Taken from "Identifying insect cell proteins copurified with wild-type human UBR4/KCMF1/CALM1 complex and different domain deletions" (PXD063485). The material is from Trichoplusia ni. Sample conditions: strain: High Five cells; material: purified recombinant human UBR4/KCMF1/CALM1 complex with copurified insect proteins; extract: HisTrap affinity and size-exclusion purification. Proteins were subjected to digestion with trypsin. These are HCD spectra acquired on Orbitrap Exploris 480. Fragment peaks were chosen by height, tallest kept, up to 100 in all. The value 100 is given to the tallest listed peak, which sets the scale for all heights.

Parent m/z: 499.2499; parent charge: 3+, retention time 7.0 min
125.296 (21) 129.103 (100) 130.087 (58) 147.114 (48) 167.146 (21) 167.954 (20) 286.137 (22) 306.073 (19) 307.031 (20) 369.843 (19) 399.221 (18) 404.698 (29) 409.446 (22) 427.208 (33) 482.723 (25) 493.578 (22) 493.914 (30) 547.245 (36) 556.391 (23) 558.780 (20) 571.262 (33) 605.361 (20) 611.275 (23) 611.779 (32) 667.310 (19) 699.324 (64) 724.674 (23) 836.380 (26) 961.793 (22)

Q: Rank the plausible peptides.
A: NRDGQQHQEQKK (prob. 99%)

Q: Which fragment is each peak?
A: y1-H2O (129.103), y1-NH3 (130.087), y1 (147.114), b5++ (286.137), y6++ (399.221), b8++ (482.723), precursor-NH3+++ (493.578), precursor-NH3+++ M+1 (493.914), b9++ (547.245), b5 (571.262), b10++ (611.275), b10++ M+1 (611.779), b6 (699.324), b7 (836.380)